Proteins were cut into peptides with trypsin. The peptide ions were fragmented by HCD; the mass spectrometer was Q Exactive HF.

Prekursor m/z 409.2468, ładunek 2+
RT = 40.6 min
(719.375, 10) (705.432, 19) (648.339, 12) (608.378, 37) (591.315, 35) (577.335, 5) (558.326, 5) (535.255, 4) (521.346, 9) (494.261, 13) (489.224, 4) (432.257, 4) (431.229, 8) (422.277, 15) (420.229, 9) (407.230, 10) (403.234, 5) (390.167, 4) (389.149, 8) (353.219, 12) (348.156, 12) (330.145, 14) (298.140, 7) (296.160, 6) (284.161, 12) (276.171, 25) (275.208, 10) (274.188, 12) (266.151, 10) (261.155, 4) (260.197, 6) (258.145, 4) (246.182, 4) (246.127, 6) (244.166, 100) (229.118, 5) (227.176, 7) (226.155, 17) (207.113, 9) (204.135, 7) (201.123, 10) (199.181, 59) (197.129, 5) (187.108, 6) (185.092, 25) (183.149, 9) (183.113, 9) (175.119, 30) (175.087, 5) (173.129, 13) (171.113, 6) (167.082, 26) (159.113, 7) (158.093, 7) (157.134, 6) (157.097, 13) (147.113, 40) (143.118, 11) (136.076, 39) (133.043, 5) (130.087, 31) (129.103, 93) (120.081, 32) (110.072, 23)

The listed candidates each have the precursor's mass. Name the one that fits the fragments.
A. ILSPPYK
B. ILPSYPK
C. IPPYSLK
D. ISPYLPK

B, peptide ILPSYPK. Matched fragment ions of the b and y series: 5 for A, 7 for B, 2 for C and 3 for D.

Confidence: confident
Fragment matches: 147.113 = y1, 244.166 = y2, 407.230 = y3, 494.261 = y4, 591.315 = y5, 296.160 = y5^2+, 227.176 = b2, 129.103 = y1-H2O, 130.087 = y1-NH3, 226.155 = y2-H2O, 199.181 = a2, 330.145 = PSY-H2O internal, 348.156 = PSY internal, 136.076 = imm. Y